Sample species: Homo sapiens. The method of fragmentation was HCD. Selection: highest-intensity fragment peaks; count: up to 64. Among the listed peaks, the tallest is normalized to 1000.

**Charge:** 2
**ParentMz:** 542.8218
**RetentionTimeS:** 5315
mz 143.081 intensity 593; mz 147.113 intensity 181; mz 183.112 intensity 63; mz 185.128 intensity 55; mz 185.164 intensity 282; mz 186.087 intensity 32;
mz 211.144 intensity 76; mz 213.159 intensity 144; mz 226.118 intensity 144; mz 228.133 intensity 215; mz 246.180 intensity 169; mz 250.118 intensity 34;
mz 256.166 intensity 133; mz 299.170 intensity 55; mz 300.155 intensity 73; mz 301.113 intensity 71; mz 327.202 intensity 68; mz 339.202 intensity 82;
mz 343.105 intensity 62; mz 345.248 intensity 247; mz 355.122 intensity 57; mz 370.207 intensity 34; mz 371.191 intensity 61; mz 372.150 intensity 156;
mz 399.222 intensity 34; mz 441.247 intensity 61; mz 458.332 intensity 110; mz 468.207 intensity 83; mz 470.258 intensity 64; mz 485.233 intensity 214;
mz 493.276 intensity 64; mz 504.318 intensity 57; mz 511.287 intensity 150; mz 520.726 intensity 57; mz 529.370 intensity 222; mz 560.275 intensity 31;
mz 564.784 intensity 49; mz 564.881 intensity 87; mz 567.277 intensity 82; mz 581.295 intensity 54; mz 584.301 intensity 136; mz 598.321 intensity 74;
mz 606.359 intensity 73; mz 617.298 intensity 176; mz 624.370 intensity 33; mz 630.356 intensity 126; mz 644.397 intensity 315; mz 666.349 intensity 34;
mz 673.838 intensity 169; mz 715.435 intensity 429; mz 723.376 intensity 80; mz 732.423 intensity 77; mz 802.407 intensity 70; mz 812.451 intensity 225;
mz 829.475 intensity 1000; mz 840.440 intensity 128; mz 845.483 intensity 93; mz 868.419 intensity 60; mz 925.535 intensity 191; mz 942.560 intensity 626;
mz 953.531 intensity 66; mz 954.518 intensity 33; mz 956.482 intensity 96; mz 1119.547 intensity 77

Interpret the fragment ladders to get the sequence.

Precursor m/z 542.8218, charge 2+, neutral mass 1083.629 Da.

With water plus a proton (19.018) as the starting point, the y ladder from the C-terminus reads:
y1 147.113: +128.095 = K
y2 246.180: +99.067 = V
y3 345.248: +99.068 = V
y4 458.332: +113.084 = L/I
y5 529.370: +71.038 = A
y6 644.397: +115.027 = D
y7 715.435: +71.038 = A
y8 829.475: +114.040 = N
y9 942.560: +113.085 = L/I
From the final y ion to the full peptide (MH+): 142.08 = tentatively A + A

Series: b; read from: N-terminus; start: a proton (1.007):
b? 143.081: +142.074 = tentatively A + A
b? 256.166: +113.085 = L/I
b? 370.207: +114.041 = N
b? 441.247: +71.040 = A

From these steps alone: [142.074 Da]LNADALVVK. Read L as L or I.

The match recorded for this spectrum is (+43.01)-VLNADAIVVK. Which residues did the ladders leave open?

Gap 142.074 -> (+43.01)-V (142.074)
Peptide mass: 1083.629 Da (calculated).

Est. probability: 0.99
Annotation: 143.081 b1, 147.113 y1, 185.128 int AI, 185.164 int IV-CO, 186.087 int NA, 213.159 int IV, 228.133 int LN, 246.180 y2, 256.166 b2, 299.170 int LNA, 300.155 int DAI, 301.113 int NAD, 345.248 y3, 370.207 b3, 371.191 int ADAI, 372.150 int NADA, 399.222 int DAIV, 441.247 b4, 458.332 y4, 529.370 y5, 644.397 y6, 715.435 y7, 812.451 y8-NH3, 829.475 y8, 925.535 y9-NH3, 942.560 y9